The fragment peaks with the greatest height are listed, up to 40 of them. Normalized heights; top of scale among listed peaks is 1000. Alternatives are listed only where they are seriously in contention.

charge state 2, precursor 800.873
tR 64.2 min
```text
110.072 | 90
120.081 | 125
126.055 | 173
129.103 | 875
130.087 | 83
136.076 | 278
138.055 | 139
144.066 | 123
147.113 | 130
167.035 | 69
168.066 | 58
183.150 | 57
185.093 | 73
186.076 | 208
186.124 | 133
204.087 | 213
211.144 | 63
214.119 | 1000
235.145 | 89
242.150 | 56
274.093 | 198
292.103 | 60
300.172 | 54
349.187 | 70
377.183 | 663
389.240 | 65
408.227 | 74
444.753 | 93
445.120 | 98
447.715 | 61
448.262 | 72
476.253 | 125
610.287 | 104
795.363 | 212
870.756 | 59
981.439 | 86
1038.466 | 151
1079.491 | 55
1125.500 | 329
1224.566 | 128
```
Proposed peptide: (cam)-VGYVSGWGQSDNFK (medium)
Observed mass: 1599.731 Da
Fragment annotation: y1+ 147.113; y3+ 408.227; y5+ 610.287; y7+ 795.363; y8+ 981.439; y9+ 1038.466; y10+ 1125.500; y11+ 1224.566; b2+ 214.119; b3+ 377.183; b4+ 476.253; y1-NH3+ 130.087; a1+ 129.103; a2+ 186.124; a3+ 349.187; imm F 120.081; imm Y 136.076

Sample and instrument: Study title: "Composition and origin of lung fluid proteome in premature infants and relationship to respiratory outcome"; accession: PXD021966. Organism(s): Homo sapiens. Sample details: material: blood plasma; clinical group: intubated premature infant with lung injury. The protease here was trypsin. Measured on Q Exactive (HCD).